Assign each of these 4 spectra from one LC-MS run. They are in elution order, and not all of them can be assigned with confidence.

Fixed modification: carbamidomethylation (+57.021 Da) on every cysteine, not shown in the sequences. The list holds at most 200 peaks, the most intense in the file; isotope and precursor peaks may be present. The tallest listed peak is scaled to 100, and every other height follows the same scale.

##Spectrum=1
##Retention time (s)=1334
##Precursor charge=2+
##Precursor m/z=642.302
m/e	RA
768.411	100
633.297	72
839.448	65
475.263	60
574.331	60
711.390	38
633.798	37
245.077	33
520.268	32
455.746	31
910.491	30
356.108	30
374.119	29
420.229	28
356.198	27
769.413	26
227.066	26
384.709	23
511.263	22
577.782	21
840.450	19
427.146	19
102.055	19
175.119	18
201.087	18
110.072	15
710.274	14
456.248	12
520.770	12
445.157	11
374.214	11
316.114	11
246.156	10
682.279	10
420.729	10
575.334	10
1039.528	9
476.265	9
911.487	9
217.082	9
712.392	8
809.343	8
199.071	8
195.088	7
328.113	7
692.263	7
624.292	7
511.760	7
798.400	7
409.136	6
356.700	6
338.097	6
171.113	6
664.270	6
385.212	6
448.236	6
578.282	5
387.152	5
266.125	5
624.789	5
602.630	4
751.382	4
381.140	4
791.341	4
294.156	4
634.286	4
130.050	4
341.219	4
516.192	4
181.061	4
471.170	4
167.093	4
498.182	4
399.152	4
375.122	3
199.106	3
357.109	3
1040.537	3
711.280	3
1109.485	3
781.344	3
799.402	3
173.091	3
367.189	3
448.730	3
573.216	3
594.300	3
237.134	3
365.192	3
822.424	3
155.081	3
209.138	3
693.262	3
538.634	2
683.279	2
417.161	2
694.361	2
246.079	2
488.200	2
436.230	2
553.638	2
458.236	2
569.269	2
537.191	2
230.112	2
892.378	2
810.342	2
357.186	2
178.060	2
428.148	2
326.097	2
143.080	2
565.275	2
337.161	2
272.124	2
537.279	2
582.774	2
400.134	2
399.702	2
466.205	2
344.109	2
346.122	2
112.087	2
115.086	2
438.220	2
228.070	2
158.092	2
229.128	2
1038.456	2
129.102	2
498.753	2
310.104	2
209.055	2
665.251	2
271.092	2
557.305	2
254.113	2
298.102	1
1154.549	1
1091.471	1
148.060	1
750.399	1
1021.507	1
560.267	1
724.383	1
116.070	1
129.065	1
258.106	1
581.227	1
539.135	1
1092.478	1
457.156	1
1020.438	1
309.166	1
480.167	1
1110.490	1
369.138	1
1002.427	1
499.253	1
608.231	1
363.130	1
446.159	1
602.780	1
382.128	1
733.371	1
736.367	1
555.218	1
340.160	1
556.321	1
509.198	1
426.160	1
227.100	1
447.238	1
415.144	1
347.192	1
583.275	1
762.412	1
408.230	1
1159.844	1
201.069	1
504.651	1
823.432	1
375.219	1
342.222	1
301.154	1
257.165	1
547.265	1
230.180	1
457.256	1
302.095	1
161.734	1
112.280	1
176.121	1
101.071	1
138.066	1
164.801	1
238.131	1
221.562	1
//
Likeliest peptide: EDEAAGHVTQAR
Estimated confidence: 99%
Formula: C51H82N18O21
Bonds covered: 11 of 11
Termini: one end was not made by the enzyme
Annotated peaks: 175.12: y1, 246.16: y2, 374.21: y3, 475.26: y4, 574.33: y5, 711.39: y6, 356.20: y6(2+), 768.41: y7, 384.71: y7(2+), 839.45: y8, 420.23: y8(2+), 910.49: y9, 455.75: y9(2+), 1039.53: y10, 520.27: y10(2+), 1154.55: y11, 577.78: y11(2+), 245.08: b2, 374.12: b3, 445.16: b4, 516.19: b5, 573.22: b6, 710.27: b7, 809.34: b8, 1038.46: b10, 1109.49: b11, 158.09: y1-NH3, 229.13: y2-NH3, 357.19: y3-NH3, 458.24: y4-NH3, 556.32: y5-H2O, 557.31: y5-NH3, 694.36: y6-NH3, 347.19: y6-H2O(2+), 750.40: y7-H2O, 751.38: y7-NH3, 822.42: y8-NH3, 447.24: y9-NH3(2+), 511.26: y10-H2O(2+), 569.27: y11-NH3(2+), 227.07: b2-H2O, 356.11: b3-H2O, 427.15: b4-H2O, 498.18: b5-H2O, 692.26: b7-H2O, 892.38: b9-H2O, 1020.44: b10-H2O, 1091.47: b11-H2O, 102.06: a1, 217.08: a2, 346.12: a3, 417.16: a4, 488.20: a5, 682.28: a7, 781.34: a8, 633.30: precursor-H2O(2+), 115.09: AA-CO internal, 129.07: AG internal, 143.08: AA internal, 167.09: GH-CO internal, 173.09: EA-CO internal, 195.09: GH internal, 201.09: EA internal, 209.14: HV-CO internal, 230.11: TQ internal, 237.13: HV internal, 254.11: EAA-H2O internal, 266.13: AGH internal, 272.12: EAA internal, 294.16: GHV internal, 298.10: DEA-H2O internal, 316.11: DEA internal, 337.16: AAGH internal, 365.19: AGHV internal, 387.15: DEAA internal, 101.07: Q immonium, 110.07: H immonium, 112.09: R-NH3 immonium, 176.12: y1+i, 228.07: b2-H2O+i, 246.08: b2+i, 356.70: y6(2+)+i, 357.11: b3-H2O+i, 375.12: b3+i, 375.22: y3+i, 385.21: y7(2+)+i, 420.73: y8(2+)+i, 428.15: b4-H2O+i, 446.16: b4+i, 456.25: y9(2+)+i, 476.27: y4+i, 511.76: y10-H2O(2+)+i, 520.77: y10(2+)+i, 575.33: y5+i, 578.28: y11(2+)+i, 633.80: precursor-H2O(2+)+i, 683.28: a7+i, 693.26: b7-H2O+i, 711.28: b7+i, 712.39: y6+i, 769.41: y7+i, 810.34: b8+i, 823.43: y8-NH3+i, 840.45: y8+i, 911.49: y9+i, 1040.54: y10+i, 1092.48: b11-H2O+i, 1110.49: b11+i

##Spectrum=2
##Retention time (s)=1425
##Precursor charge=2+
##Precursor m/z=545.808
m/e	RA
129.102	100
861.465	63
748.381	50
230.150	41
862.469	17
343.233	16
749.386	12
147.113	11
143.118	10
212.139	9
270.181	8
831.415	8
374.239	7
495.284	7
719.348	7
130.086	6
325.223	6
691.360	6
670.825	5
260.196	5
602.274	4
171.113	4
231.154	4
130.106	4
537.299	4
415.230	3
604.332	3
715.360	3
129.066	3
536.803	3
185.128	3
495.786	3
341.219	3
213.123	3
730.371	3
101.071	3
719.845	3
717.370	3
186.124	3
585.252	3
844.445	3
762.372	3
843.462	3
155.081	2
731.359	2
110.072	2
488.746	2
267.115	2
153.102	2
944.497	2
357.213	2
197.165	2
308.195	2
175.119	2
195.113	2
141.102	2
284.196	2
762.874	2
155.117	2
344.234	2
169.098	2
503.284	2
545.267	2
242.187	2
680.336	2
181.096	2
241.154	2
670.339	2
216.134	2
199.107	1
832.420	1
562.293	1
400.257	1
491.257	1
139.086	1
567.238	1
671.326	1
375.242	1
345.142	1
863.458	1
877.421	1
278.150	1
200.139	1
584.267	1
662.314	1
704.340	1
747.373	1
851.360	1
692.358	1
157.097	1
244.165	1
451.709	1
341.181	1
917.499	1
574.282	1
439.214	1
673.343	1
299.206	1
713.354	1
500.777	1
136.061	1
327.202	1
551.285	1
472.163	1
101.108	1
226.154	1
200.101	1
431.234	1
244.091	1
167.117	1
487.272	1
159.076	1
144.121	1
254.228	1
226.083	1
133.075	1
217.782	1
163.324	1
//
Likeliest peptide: SK(me)IGSTENLK
Estimated confidence: 70%
Annotated peaks: 147.11: y1, 260.20: y2, 374.24: y3, 503.28: y4, 604.33: y5, 691.36: y6, 748.38: y7, 861.47: y8, 431.23: y8(2+), 230.15: b2, 343.23: b3, 400.26: b4, 717.37: b7, 831.42: b8, 944.50: b9, 129.10: y1-H2O, 130.09: y1-NH3, 242.19: y2-H2O, 357.21: y3-NH3, 673.34: y6-H2O, 730.37: y7-H2O, 731.36: y7-NH3, 843.46: y8-H2O, 844.45: y8-NH3, 212.14: b2-H2O, 213.12: b2-NH3, 325.22: b3-H2O, 536.80: precursor-H2O(2+), 537.30: precursor-NH3(2+), 143.12: IG-CO internal, 171.11: IG internal, 226.08: EN-H2O internal, 244.09: EN internal, 345.14: TEN internal, 101.11: K immonium, 130.11: y1-H2O+i, 144.12: IG-CO internal+i, 231.15: b2+i, 344.23: b3+i, 375.24: y3+i, 692.36: y6+i, 749.39: y7+i, 832.42: b8+i, 862.47: y8+i

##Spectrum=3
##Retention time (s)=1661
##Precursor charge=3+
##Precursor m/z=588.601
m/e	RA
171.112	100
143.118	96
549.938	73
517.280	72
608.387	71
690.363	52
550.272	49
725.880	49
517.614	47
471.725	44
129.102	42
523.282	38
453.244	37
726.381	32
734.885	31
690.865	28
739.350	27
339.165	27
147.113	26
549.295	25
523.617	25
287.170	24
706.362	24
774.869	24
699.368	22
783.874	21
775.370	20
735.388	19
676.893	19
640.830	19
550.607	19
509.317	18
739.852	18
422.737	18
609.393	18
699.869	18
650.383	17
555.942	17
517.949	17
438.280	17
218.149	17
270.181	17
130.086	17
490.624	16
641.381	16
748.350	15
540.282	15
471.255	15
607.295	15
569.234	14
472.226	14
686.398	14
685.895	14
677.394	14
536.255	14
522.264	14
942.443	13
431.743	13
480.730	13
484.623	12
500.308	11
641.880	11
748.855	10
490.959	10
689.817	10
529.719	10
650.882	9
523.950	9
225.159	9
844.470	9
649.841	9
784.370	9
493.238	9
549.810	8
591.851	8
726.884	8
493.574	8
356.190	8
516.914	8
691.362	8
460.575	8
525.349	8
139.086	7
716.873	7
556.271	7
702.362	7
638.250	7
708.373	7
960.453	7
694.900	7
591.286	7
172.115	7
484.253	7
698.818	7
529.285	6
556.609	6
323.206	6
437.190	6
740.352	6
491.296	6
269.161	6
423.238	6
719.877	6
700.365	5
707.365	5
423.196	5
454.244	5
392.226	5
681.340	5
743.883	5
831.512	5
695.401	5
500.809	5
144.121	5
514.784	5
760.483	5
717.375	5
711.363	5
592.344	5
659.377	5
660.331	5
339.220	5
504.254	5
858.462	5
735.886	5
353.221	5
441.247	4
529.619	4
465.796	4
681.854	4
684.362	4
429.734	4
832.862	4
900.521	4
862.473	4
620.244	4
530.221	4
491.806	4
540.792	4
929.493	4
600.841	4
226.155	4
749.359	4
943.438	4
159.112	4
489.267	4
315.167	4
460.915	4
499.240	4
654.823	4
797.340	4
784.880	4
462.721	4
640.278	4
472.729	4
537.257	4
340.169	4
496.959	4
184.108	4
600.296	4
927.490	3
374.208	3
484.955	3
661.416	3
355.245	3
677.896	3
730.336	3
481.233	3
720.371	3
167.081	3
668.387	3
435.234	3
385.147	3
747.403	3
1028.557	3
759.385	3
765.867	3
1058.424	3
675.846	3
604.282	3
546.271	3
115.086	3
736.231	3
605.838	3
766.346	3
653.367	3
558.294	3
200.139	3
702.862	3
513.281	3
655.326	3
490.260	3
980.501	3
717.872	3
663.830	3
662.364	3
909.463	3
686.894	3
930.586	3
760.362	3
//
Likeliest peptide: VAVVRT(ph)PPKS(ph)PSS(ph)AK
Estimated confidence: 85%
Other candidates: VAVVRT(ph)PPKS(ph)PS(ph)SAK (confidence 15%)
Positional isomers that this scan does not fully resolve.
Formula: C67H121N20O29P3
Bonds covered: 10 of 14
Protein: Microtubule-associated protein tau (MAPT, P10636)
Protein's organism: Homo sapiens
Annotated peaks (best match): 147.11: y1, 218.15: y2, 385.15: y3, 569.23: y5, 736.23: y6, 1058.42: y9, 529.72: y9(2+), 797.34: y13(2+), 832.86: y14(2+), 171.11: b2, 270.18: b3, 525.35: b5, 706.36: b6, 1028.56: b9, 514.78: b9(2+), 129.10: y1-H2O, 130.09: y1-NH3, 200.14: y2-H2O, 287.17: y3-H3PO4, 471.26: y5-H3PO4, 638.25: y6-H3PO4, 766.35: y7-H3PO4, 960.45: y9-H3PO4, 480.73: y9-H3PO4(2+), 698.82: y12-H3PO4(2+), 748.35: y13-H3PO4(2+), 783.87: y14-H3PO4(2+), 608.39: b6-H3PO4, 353.22: b7-H3PO4(2+), 930.59: b9-H3PO4, 465.80: b9-H3PO4(2+), 549.30: b10-H3PO4(2+), 760.36: b14-H3PO4(2+), 143.12: a2, 555.94: precursor-H3PO4(3+), 323.21: PPK internal, 355.25: VVR internal, 437.19: VRT(ph) internal, 536.26: VVRT(ph) internal, 144.12: a2+i, 172.12: b2+i, 481.23: y9-H3PO4(2+)+i, 530.22: y9(2+)+i, 537.26: VVRT(ph) internal+i, 609.39: b6-H3PO4+i, 707.37: b6+i, 748.86: y13-H3PO4(2+)+i, 749.36: y13-H3PO4(2+)+2i, 784.37: y14-H3PO4(2+)+i

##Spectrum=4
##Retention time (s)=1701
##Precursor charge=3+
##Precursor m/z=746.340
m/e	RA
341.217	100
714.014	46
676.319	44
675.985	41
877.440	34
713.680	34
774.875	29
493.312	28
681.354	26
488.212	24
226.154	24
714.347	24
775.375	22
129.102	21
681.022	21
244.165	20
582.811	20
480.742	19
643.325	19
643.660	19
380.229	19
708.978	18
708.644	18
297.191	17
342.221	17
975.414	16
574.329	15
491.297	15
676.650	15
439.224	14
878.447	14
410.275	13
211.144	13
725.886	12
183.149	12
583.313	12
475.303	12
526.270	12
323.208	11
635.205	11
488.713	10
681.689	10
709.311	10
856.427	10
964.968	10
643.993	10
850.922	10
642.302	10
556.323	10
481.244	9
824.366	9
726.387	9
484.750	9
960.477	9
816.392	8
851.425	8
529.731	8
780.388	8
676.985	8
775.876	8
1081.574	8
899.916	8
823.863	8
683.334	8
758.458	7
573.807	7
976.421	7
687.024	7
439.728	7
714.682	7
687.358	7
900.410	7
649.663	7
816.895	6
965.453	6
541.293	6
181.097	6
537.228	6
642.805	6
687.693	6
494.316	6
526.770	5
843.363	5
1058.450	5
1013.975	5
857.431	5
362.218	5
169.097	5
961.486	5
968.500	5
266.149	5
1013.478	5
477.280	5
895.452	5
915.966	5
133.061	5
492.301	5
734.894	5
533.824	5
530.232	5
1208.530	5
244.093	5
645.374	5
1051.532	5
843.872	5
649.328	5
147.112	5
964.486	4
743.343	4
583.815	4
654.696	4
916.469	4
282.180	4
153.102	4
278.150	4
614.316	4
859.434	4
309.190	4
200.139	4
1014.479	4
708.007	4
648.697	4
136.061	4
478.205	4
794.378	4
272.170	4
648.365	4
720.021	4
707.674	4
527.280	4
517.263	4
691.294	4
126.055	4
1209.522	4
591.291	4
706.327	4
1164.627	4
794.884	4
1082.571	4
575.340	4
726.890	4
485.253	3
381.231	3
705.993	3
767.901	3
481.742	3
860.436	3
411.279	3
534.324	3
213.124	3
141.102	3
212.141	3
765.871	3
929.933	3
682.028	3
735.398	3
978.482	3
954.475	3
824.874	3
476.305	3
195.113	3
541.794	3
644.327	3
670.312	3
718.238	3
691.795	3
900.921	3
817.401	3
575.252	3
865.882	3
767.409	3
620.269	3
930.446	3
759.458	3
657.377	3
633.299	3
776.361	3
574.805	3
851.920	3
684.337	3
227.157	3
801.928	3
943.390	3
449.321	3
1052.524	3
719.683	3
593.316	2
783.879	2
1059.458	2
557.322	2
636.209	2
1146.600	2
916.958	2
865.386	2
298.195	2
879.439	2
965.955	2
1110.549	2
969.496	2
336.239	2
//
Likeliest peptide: IPAKT(ph)PPAPKT(ph)PPS(ph)SGEPPK
Estimated confidence: 90%
Other candidates: IPAKT(ph)PPAPKT(ph)PPSS(ph)GEPPK (confidence 5%)
Positional isomers that this scan does not fully resolve.
Formula: C91H152N23O36P3
Bonds covered: 13 of 19
Protein: Microtubule-associated protein tau (MAPT, P10636)
Protein's organism: Homo sapiens
Annotated peaks (best match): 147.11: y1, 244.17: y2, 341.22: y3, 527.28: y5, 614.32: y6, 975.41: y9, 488.21: y9(2+), 691.29: y12(2+), 823.86: y15(2+), 708.64: y19(3+), 211.14: b2, 282.18: b3, 410.28: b4, 591.29: b5, 856.43: b8, 1081.57: b10, 541.29: b10(2+), 129.10: y1-H2O, 226.15: y2-H2O, 323.21: y3-H2O, 683.33: y7-H3PO4, 780.39: y8-H3PO4, 877.44: y9-H3PO4, 439.22: y9-H3PO4(2+), 1058.45: y10-H3PO4, 529.73: y10-H3PO4(2+), 642.30: y12-H3PO4(2+), 774.88: y15-H3PO4(2+), 865.39: y16-H3PO4(2+), 1013.48: y19-H3PO4(2+), 493.31: b5-H3PO4, 758.46: b8-H3PO4, 582.81: b11-H3PO4(2+), 899.92: b17-H3PO4(2+), 183.15: a2, 713.68: precursor-H3PO4(3+), 141.10: PA-CO internal, 169.10: PA internal, 195.11: PP internal, 200.14: AK internal, 266.15: PPA internal, 297.19: PAK internal, 478.21: PAKT(ph) internal, 491.30: PPAPK internal, 635.21: PPS(ph)SGE internal, 227.16: y2-H2O+i, 298.20: PAK internal+i, 342.22: y3+i, 411.28: b4+i, 439.73: y9-H3PO4(2+)+i, 488.71: y9(2+)+i, 492.30: PPAPK internal+i, 494.32: b5-H3PO4+i, 530.23: y10-H3PO4(2+)+i, 541.79: b10(2+)+i, 583.31: b11-H3PO4(2+)+i, 583.82: b11-H3PO4(2+)+2i, 636.21: PPS(ph)SGE internal+i, 642.81: y12-H3PO4(2+)+i, 684.34: y7-H3PO4+i, 691.80: y12(2+)+i, 708.98: y19(3+)+i, 709.31: y19(3+)+2i, 714.01: precursor-H3PO4(3+)+i, 714.35: precursor-H3PO4(3+)+2i, 714.68: precursor-H3PO4(3+)+3i, 759.46: b8-H3PO4+i, 775.38: y15-H3PO4(2+)+i, 775.88: y15-H3PO4(2+)+2i, 824.37: y15(2+)+i, 824.87: y15(2+)+2i, 857.43: b8+i, 865.88: y16-H3PO4(2+)+i, 878.45: y9-H3PO4+i, 900.41: b17-H3PO4(2+)+i, 976.42: y9+i, 1013.98: y19-H3PO4(2+)+i, 1014.48: y19-H3PO4(2+)+2i, 1059.46: y10-H3PO4+i, 1082.57: b10+i

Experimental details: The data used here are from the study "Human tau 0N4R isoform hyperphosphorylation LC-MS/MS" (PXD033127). Sample from Homo sapiens. Experimental condition: material: recombinant tau 0N4R protein; genotype: wild type tau; treatment: PKA then SAPK4 phosphorylation. Proteins were subjected to digestion with trypsin. What were the spectra measured on? Q Exactive.